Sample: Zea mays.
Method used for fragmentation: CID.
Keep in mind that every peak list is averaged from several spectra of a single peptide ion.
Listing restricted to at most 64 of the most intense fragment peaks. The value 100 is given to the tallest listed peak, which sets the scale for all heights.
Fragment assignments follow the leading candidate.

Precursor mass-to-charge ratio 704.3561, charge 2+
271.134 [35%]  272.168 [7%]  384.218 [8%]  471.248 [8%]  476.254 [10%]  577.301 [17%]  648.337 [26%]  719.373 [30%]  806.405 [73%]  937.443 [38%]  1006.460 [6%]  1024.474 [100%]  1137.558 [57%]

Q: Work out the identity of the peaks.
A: y2+ +PR (272.17), y4+ +GF (476.25), y5+ +T (577.30), y6+ +A (648.34), y7+ +A (719.37), y8+ +S (806.41), y9+ +M (937.44), y10+ +S (1024.47), y11+ +I (1137.56), b3+ +NGV (271.13), b4+ +I (384.22), b5+ +S (471.25), y10-H2O+ (1006.46)

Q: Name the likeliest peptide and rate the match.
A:
1. NGVISMSAATGFPR 99%